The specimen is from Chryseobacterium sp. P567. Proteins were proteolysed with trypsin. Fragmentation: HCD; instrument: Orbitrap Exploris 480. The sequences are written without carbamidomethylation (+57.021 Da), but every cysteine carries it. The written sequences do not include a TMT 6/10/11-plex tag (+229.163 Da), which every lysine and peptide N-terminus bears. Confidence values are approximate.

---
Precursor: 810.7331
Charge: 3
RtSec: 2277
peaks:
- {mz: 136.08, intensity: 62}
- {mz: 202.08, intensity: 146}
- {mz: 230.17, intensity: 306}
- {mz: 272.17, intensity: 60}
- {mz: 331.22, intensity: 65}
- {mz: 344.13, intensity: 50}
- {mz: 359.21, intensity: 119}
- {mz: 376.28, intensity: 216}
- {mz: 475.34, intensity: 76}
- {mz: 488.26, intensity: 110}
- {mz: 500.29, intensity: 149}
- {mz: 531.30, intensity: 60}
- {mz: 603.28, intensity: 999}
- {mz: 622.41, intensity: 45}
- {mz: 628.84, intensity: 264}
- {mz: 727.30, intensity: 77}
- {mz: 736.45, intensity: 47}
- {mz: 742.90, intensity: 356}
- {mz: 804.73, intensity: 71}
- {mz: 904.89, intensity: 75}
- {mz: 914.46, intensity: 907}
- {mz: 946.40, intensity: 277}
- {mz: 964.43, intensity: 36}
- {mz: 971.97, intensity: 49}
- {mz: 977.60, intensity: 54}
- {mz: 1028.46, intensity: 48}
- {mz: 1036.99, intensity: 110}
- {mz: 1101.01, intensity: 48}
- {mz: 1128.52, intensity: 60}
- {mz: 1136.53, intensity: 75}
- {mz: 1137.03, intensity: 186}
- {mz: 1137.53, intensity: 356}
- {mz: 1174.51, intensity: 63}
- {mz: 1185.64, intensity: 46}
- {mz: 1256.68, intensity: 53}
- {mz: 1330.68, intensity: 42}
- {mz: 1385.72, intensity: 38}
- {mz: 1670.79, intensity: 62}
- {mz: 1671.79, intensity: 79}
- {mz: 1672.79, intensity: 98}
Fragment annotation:
  230.17 whole tag
  331.22 a1
  344.13 internal DPM
  359.21 b1
  376.28 y1
  475.34 y2
  488.26 b2
  603.28 b3
  622.41 y3
  628.84 y10++
  736.45 y4
  742.90 y12++
  804.73 precursor-H2O+++
  914.46 y15++
  946.40 b6
  971.97 y16++
  977.60 y7
  1174.51 b8
  1185.64 y9
  1256.68 y10
  1385.72 y11
Shortlist: {"EEDPMDVEAGEAGLNFVK with a sodium ion in place of a proton (+21.982 Da); the site is not settled": "fairly confident"}
Neutral mass: 2429.177 Da